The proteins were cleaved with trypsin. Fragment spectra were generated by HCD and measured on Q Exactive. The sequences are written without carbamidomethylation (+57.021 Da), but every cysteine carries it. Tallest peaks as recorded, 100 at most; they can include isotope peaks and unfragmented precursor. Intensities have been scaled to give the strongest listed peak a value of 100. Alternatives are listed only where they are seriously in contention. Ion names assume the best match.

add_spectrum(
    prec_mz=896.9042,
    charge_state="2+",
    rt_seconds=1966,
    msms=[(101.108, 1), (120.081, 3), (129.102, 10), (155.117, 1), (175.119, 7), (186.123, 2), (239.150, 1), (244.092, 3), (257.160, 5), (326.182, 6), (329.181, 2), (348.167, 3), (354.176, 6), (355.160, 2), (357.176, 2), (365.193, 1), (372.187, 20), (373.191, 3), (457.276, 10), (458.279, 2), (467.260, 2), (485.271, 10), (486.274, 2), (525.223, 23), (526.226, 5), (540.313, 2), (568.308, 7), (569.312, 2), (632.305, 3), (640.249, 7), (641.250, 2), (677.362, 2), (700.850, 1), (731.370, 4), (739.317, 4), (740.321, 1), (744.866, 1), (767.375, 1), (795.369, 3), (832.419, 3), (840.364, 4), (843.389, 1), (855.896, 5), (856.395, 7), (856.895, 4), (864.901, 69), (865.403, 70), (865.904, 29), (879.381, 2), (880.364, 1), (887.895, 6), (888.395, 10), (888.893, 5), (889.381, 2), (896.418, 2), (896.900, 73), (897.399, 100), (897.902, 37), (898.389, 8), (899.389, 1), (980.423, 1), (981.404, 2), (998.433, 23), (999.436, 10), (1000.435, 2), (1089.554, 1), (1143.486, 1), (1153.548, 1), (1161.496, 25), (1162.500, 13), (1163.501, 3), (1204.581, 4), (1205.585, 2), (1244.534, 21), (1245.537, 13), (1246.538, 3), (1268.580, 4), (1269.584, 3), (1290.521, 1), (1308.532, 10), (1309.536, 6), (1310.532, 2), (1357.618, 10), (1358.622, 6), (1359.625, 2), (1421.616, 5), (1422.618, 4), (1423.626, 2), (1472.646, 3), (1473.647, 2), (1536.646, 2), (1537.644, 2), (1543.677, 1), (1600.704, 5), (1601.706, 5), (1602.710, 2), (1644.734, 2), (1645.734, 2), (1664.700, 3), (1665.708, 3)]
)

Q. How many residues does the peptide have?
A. Peptide length = 15 residues.

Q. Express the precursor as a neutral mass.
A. The m/z less the proton mass (1.00728), all multiplied by 2, is 1791.794 Da.

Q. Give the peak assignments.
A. 175.119 -> y1 | 365.193 -> y2 | 525.223 -> y3 | 640.249 -> y4 | 739.317 -> y5 | 840.364 -> y6 | 998.433 -> y8 | 1161.496 -> y9 | 1308.532 -> y10 | 1421.616 -> y11 | 1536.646 -> y12 | 1664.700 -> y14 | 186.123 -> b2 | 257.160 -> b3 | 372.187 -> b4 | 485.271 -> b5 | 632.305 -> b6 | 795.369 -> b7 | 1153.548 -> b11 | 1268.580 -> b12 | 348.167 -> y2-NH3 | 880.364 -> y7-NH3 | 980.423 -> y8-H2O | 981.404 -> y8-NH3 | 1143.486 -> y9-H2O | 1244.534 -> y10-CH4SO | 1290.521 -> y10-H2O | 1357.618 -> y11-CH4SO | 1472.646 -> y12-CH4SO | 1543.677 -> y13-CH4SO | 1600.704 -> y14-CH4SO | 239.150 -> b3-H2O | 354.176 -> b4-H2O | 355.160 -> b4-NH3 | 467.260 -> b5-H2O | 568.308 -> b6-CH4SO | 731.370 -> b7-CH4SO | 832.419 -> b8-CH4SO | 879.381 -> b8-NH3 | 1089.554 -> b11-CH4SO | 1204.581 -> b12-CH4SO | 101.108 -> a1 | 457.276 -> a5 | 767.375 -> a7 | 864.901 -> p-CH4SO++ | 887.895 -> p-H2O++ | 888.395 -> p-NH3++ | 896.900 -> p++ | 244.092 -> internal GAD | 357.176 -> internal GADI | 373.191 -> b4 isotope | 458.279 -> a5 isotope | 486.274 -> b5 isotope | 526.226 -> y3 isotope | 569.312 -> b6-CH4SO isotope | 641.250 -> y4 isotope | 740.321 -> y5 isotope | 865.403 -> p-CH4SO++ isotope | 865.904 -> p-CH4SO++ 2nd isotope | 888.893 -> p-NH3++ isotope | 897.399 -> p++ isotope | 897.902 -> p++ 2nd isotope | 999.436 -> y8 isotope | 1000.435 -> y8 2nd isotope | 1162.500 -> y9 isotope | 1163.501 -> y9 2nd isotope | 1205.585 -> b12-CH4SO isotope | 1245.537 -> y10-CH4SO isotope | 1246.538 -> y10-CH4SO 2nd isotope | 1269.584 -> b12 isotope | 1309.536 -> y10 isotope | 1310.532 -> y10 2nd isotope | 1358.622 -> y11-CH4SO isotope | 1359.625 -> y11-CH4SO 2nd isotope | 1422.618 -> y11 isotope | 1423.626 -> y11 2nd isotope | 1473.647 -> y12-CH4SO isotope | 1537.644 -> y12 isotope | 1601.706 -> y14-CH4SO isotope | 1602.710 -> y14-CH4SO 2nd isotope | 1665.708 -> y14 isotope

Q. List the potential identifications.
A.
  KGADIM[Oxidation]YTGTVDCW[Trp->Kynurenin]R (probable)

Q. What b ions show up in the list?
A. b2, b3, b4, b5, b6, b7, b11 and b12.